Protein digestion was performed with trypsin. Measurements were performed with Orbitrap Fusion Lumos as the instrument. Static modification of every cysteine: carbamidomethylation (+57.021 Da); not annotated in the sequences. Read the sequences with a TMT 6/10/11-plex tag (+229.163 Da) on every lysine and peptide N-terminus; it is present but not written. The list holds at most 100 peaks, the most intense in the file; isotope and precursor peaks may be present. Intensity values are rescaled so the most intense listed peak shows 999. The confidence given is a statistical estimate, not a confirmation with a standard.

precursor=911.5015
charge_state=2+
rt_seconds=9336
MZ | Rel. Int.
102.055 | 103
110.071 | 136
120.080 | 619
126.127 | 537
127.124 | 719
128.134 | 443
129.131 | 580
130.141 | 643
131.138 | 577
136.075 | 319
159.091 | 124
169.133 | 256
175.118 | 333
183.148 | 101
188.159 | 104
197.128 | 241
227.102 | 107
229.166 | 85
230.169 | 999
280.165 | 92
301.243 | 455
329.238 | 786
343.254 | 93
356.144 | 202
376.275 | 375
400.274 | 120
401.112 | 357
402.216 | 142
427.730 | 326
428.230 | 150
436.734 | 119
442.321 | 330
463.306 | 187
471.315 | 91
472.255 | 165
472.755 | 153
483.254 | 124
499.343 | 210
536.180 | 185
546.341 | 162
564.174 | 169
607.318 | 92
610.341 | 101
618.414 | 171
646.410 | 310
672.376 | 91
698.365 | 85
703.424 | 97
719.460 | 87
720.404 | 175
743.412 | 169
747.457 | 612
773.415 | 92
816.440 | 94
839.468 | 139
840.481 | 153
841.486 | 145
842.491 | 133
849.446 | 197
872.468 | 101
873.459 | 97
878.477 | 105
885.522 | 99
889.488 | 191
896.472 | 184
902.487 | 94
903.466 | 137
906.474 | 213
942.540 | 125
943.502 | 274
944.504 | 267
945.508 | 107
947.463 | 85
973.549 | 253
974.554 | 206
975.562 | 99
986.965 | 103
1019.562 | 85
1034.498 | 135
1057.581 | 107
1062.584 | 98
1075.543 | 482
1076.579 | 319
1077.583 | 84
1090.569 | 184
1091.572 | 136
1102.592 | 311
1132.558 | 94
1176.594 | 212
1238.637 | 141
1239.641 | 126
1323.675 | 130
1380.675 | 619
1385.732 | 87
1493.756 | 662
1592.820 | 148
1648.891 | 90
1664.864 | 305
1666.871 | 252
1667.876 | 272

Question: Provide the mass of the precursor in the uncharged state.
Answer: 1820.988 Da [(m/z − 1.00728) × 2].

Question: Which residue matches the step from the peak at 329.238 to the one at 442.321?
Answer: It works out to 113.083, which fits leucine or isoleucine (L/I) (residue mass 113.084).

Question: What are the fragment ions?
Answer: 175.12: y1 +R, 607.32: y5, 720.40: y6 +I, 849.45: y7 +E, 1075.54: y9 +PE, 1176.59: y10 +T, 1380.68: y12 +GF, 1493.76: y13 +L, 329.24: b1 +V, 442.32: b2 +L, 499.34: b3 +G, 646.41: b4 +F, 747.46: b5 +T, 973.55: b7 +PE, 1102.59: b8 +E, 402.22: y3-NH3, 301.24: a1, 618.41: a4, 719.46: a5, 902.49: p-H2O++, 356.14: int PEE, 102.06: imm. E, 120.08: imm. F, 230.17: intact tag, 126.13: reporter, 127.12: reporter, 128.13: reporter, 129.13: reporter, 130.14: reporter, 131.14: reporter, 974.55: b7 M+1, 975.56: b7 M+2

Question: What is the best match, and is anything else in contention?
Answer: VLGFTPEEITSMLR - firm, 99%